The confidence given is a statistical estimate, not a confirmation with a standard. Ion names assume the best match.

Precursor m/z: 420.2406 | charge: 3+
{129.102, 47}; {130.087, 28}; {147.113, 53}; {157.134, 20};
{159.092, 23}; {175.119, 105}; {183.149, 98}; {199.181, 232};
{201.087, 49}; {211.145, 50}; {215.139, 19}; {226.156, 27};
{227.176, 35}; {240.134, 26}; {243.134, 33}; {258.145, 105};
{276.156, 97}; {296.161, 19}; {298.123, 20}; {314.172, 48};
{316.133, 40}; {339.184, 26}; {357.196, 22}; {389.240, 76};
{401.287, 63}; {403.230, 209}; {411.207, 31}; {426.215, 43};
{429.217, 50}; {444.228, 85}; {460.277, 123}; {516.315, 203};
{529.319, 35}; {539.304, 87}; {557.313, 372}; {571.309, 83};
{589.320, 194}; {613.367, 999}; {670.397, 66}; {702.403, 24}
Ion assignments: 147.11 is y1 +K | 276.16 is y2 +E | 389.24 is y3 +L | 460.28 is y4 +A | 589.32 is y5 +E | 702.40 is y6 +I | 226.16 is b2 +KP | 357.20 is b3 +M | 444.23 is b4 +S | 557.31 is b5 +L | 670.40 is b6 +I | 129.10 is y1-H2O | 130.09 is y1-NH3 | 258.15 is y2-H2O | 571.31 is y5-H2O | 339.18 is b3-H2O | 426.22 is b4-H2O | 539.30 is b5-H2O | 529.32 is a5 | 296.16 is int IEA-H2O | 298.12 is int PMS-H2O | 314.17 is int IEA | 316.13 is int PMS | 429.22 is int PMSL
Peptide matches:
* KPMSLIEALEK: 99%
Mass error: -0.2 ppm; Share of listed intensity explained: 45%; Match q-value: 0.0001; Measured neutral mass: 1257.700 Da; Residues whose order the peaks leave open: K1-P2

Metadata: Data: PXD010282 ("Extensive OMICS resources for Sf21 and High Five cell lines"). Species in the dataset: Spodoptera frugiperda and Trichoplusia ni. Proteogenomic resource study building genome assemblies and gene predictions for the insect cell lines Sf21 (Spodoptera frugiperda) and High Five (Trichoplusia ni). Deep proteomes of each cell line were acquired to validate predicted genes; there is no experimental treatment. Recorded for this sample: strain: High Five; material: cells; extract: tryptic peptides, high pH reversed-phase prefractionated; method: MaxQuant Andromeda peak list, HCD FTMS. Protease used: trypsin. Processing: isotope clusters collapsed and converted to charge 1; other peaks left as measured.